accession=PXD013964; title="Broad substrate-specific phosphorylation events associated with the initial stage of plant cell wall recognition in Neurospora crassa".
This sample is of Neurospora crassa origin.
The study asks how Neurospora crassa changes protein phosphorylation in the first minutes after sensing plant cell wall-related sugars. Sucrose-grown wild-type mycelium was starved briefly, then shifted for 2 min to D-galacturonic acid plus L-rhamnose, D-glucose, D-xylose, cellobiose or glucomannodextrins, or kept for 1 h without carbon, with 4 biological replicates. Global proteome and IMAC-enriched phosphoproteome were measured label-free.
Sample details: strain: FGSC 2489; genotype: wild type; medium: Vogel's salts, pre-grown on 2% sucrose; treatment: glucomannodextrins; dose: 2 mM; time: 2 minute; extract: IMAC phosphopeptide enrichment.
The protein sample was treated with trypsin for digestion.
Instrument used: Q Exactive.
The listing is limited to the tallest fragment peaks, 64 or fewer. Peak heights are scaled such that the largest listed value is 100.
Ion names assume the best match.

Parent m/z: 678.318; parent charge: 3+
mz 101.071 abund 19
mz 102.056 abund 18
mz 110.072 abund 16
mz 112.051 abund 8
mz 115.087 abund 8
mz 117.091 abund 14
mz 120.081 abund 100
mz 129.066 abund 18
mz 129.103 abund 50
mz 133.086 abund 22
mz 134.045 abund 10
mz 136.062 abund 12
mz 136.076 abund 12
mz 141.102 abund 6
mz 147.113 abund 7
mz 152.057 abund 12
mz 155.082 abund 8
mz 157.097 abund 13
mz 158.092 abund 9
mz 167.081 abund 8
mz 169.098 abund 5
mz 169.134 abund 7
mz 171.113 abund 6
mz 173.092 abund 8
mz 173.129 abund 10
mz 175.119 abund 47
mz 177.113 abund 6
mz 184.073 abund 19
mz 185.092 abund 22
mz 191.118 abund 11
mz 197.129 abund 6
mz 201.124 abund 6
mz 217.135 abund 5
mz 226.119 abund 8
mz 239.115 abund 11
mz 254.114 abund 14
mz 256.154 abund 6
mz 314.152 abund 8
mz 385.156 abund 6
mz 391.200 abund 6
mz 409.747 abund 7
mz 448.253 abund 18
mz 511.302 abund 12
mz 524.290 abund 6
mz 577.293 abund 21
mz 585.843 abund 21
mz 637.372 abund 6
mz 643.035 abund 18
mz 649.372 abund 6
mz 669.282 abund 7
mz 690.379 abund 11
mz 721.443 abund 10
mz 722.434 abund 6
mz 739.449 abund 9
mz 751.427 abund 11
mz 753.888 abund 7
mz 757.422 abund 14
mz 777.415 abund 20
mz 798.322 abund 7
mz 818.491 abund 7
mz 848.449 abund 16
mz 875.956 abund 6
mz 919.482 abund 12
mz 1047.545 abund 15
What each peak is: 175.119 (y1), 448.253 (y4), 577.293 (y5), 690.379 (y6), 777.415 (y7), 848.449 (y8), 919.482 (y9), 1047.545 (y11), 185.092 (b2), 158.092 (y1-NH3), 167.081 (b2-H2O), 254.114 (b3-H3PO4), 385.156 (b4-H3PO4), 157.097 (a2), 391.200 (int FDK), 102.056 (immonium E), 120.081 (immonium F)
Candidates:
1) SPS[Phospho]MLFDKGAAASLESSVR - 75%
2) S[Phospho]PSMLFDKGAAASLESSVR - 25%
Species: Neurospora crassa
Measured neutral mass: 2031.932 Da